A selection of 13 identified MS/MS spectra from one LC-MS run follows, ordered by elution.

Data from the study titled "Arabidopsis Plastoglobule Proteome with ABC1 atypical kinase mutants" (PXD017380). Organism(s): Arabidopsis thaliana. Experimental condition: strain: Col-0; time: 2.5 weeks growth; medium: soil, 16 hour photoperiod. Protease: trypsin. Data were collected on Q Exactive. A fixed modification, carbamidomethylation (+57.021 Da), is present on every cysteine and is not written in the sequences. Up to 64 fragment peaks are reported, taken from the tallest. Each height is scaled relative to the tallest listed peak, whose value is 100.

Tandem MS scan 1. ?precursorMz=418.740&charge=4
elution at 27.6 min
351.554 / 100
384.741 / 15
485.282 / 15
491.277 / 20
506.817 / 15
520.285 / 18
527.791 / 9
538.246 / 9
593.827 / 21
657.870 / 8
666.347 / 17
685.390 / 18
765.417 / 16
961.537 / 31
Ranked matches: {"ISPEGKVPVVKFDEK": 0.90}
Elemental formula: C77H126N18O23
Marked peaks:
538.246	y4
666.347	y5
765.417	y6
961.537	y8
491.277	y13^3
520.285	y14^3

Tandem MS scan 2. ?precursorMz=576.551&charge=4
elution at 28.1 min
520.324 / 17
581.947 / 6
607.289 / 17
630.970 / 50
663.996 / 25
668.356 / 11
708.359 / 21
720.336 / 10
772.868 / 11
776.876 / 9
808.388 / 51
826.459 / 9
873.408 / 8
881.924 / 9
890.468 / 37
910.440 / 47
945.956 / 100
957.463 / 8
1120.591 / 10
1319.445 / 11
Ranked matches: {"SIIVAGFAESKKDHGNEMIEK": 0.90}
Elemental formula: C100H163N27O33S
Marked peaks:
957.463	y8
708.359	y12^2
772.868	y13^2
808.388	y14^2
881.924	y15^2
910.440	y16^2
607.289	y16^3
945.956	y17^2
630.970	y17^3
663.996	y18^3
873.408	y15-17^2

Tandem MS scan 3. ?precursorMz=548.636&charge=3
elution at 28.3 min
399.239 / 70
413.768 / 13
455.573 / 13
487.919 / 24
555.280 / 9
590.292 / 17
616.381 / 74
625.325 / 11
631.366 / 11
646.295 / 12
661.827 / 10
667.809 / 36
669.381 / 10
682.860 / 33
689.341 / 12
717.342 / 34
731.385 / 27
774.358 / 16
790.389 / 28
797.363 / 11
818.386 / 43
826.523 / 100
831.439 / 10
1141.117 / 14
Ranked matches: {"LRESCATPILTQVR": 0.90}
Elemental formula: C69H122N22O22S
Marked peaks:
616.381	y5
826.523	y7
413.768	y7^2
399.239	b3
646.295	b5
717.342	b6
818.386	b7
689.341	a6
790.389	a7

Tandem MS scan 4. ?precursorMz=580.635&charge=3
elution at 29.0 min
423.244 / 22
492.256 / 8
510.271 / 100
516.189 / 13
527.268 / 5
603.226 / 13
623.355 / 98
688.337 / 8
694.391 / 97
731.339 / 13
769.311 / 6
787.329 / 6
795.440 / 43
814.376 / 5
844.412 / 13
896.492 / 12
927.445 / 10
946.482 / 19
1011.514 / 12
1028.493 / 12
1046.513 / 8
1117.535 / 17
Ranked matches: {"IKSPSSEDTTALSTFR": 0.90}
Elemental formula: C74H122N20O28
Marked peaks:
423.244	y3
510.271	y4
623.355	y5
694.391	y6
795.440	y7
896.492	y8
1011.514	y9
844.412	b8
1046.513	b10
1117.535	b11
492.256	y4-18
927.445	b9-18
1028.493	b10-18

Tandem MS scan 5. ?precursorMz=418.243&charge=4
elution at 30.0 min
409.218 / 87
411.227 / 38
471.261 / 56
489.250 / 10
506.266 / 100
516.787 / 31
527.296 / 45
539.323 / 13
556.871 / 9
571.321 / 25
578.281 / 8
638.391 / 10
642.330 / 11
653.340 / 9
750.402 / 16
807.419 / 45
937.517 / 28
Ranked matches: {"VKPVVDPKGPFPFSR": 0.90}
Elemental formula: C80H124N20O19
Marked peaks:
409.218	y3
506.266	y4
653.340	y5
750.402	y6
807.419	y7
516.787	y9^2
638.391	b6
489.250	y4-17
411.227	int PVVD
527.296	int PKGPF

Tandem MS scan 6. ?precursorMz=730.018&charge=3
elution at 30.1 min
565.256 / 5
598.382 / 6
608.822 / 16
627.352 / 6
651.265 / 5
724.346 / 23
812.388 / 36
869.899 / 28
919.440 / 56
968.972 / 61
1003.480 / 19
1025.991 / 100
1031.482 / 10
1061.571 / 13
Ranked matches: {"HNVVDEYDEQSEVAERLR": 0.90}
Elemental formula: C91H142N28O35
Marked peaks:
608.822	y10^2
812.388	y13^2
869.899	y14^2
919.440	y15^2
968.972	y16^2
1025.991	y17^2
724.346	prec-17^3

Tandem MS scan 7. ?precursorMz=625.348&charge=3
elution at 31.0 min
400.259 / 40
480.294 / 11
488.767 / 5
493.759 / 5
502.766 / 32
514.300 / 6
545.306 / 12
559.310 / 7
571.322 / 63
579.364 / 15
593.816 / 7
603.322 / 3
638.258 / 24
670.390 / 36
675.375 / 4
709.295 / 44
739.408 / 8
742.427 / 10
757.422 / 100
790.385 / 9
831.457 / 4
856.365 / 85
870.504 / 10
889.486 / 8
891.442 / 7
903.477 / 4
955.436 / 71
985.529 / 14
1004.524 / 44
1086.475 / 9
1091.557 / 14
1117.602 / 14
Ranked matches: {"ITHKVYFDISVGNPVGK": 0.99}
Elemental formula: C87H136N22O24
Marked peaks:
400.259	y4
514.300	y5
571.322	y6
670.390	y7
757.422	y8
870.504	y9
985.529	y10
480.294	b4
579.364	b5
742.427	b6
889.486	b7
1004.524	b8
502.766	b8^2
1117.602	b9
559.310	b9^2
739.408	y8-18
493.759	b8-18^2
593.816	b10-18^2

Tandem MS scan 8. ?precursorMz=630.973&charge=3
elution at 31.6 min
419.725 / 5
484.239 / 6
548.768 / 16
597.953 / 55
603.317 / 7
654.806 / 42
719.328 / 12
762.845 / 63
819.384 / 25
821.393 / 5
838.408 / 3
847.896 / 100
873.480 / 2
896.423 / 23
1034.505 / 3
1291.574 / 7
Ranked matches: {"VPGLSEPDEEGWRTYR": 0.99}
Elemental formula: C83H123N23O28
Marked peaks:
419.725	y6^2
484.239	y7^2
548.768	y8^2
654.806	y10^2
719.328	y11^2
762.845	y12^2
819.384	y13^2
847.896	y14^2
896.423	y15^2
597.953	y15^3
1291.574	y10-17

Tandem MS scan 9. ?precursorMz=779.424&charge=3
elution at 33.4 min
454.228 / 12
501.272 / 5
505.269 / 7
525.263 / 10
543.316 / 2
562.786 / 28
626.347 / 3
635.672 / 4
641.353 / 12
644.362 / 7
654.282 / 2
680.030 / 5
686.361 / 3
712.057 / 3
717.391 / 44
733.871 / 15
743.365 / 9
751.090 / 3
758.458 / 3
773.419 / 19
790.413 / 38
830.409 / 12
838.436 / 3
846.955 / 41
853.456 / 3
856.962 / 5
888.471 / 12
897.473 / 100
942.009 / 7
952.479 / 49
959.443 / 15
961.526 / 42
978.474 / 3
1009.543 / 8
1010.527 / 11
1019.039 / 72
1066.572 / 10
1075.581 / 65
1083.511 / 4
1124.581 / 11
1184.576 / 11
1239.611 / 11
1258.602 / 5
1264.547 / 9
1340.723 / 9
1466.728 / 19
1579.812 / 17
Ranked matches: {"SVLDKTIINLDDRTQVAYGSK": 0.99}
Elemental formula: C101H170N28O35
Marked peaks:
454.228	y4
525.263	y5
853.456	y8
1009.543	y9
505.269	y9^2
1124.581	y10
562.786	y10^2
1239.611	y11
1466.728	y13
733.871	y13^2
1579.812	y14
790.413	y14^2
846.955	y15^2
897.473	y16^2
961.526	y17^2
1019.039	y18^2
1075.581	y19^2
717.391	y19^3
543.316	b5
644.362	b6
856.962	b15^2
942.009	b17^2
838.436	y15-17^2
888.471	y16-18^2
1010.527	y18-17^2
1066.572	y19-18^2
626.347	b6-18
773.419	prec-18^3

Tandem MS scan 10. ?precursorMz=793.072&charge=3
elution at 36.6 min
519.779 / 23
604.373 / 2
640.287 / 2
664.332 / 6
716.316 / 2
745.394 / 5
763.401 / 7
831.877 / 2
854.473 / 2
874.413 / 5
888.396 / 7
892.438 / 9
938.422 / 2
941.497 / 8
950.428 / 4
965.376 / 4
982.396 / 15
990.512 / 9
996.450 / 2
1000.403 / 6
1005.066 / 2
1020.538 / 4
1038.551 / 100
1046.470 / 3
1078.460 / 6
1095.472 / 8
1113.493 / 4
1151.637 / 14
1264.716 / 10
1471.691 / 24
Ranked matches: {"YTDSNNGFTLLIPSSYTKVEK": 0.90}
Elemental formula: C107H165N25O36
Marked peaks:
604.373	y5
854.473	y7
941.497	y8
1038.551	y9
519.779	y9^2
1151.637	y10
1264.716	y11
1000.403	b9
1113.493	b10
1020.538	y9-18
982.396	b9-18
1095.472	b10-18
664.332	int PSSYTK

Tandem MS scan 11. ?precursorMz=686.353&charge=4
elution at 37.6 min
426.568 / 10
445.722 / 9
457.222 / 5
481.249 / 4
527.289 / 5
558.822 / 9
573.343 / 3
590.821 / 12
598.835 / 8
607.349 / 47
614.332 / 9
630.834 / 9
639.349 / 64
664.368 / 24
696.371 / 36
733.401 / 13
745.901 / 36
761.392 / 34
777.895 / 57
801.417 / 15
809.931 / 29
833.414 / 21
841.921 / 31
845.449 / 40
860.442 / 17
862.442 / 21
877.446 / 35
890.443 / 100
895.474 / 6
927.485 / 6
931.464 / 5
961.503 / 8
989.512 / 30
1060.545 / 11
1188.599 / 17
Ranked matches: {"VRDGVSFEVAQYNPPFTLPFM(+15.99)RR": 0.90}
Elemental formula: C125H188N34O34S
Marked peaks:
590.821	y9^2
639.349	y10^2
426.568	y10^3
696.371	y11^2
777.895	y12^2
841.921	y13^2
877.446	y14^2
527.289	b5
614.332	b6
761.392	b7
890.443	b8
445.722	b8^2
989.512	b9
1060.545	b10
1188.599	b11
558.822	y9-64^2
607.349	y10-64^2
630.834	y10-17^2
664.368	y11-64^2
745.901	y12-64^2
809.931	y13-64^2
833.414	y13-17^2
845.449	y14-64^2
733.401	a7
862.442	a8

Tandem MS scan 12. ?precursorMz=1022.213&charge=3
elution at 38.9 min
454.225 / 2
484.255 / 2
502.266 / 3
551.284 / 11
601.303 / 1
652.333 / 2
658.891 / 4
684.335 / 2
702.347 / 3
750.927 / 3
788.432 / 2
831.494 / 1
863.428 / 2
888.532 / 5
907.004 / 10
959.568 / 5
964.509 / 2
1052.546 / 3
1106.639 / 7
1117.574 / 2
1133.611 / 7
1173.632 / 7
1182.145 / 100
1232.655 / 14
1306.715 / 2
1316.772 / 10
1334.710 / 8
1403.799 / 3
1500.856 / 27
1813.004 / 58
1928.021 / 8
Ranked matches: {"EAPVGFTPPQLDPNTPSPIFAGSTGGLLRK": 0.90}
Elemental formula: C139H218N36O42
Marked peaks:
831.494	y8
888.532	y9
959.568	y10
1106.639	y11
1316.772	y13
658.891	y13^2
1403.799	y14
1500.856	y15
750.927	y15^2
1813.004	y18
907.004	y18^2
1928.021	y19
964.509	y19^2
1133.611	y22^2
1182.145	y23^2
1232.655	y24^2
1334.710	y26^2
454.225	b5
601.303	b6
702.347	b7
1173.632	y23-17^2
684.335	b7-18
502.266	int PVGFT
551.284	int PPQLD

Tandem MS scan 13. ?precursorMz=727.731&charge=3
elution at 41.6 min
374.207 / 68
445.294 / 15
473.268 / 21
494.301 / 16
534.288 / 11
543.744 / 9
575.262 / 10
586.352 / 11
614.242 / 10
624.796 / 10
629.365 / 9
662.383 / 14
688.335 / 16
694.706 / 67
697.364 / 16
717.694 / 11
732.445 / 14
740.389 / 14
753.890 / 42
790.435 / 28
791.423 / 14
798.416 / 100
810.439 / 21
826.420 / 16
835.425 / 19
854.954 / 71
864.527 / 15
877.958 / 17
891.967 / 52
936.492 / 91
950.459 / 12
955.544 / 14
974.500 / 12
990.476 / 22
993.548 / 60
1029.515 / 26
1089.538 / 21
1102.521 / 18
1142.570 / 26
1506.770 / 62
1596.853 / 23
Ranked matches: {"VPLYIGSTEEVEKLEKYLA": 0.90}
Elemental formula: C101H161N21O32
Marked peaks:
494.301	y4
864.527	y7
993.548	y8
798.416	y14^2
854.954	y15^2
936.492	y16^2
694.706	y18^3
473.268	b4
586.352	b5
1089.538	b10
835.425	b15-18^2
374.207	int PLY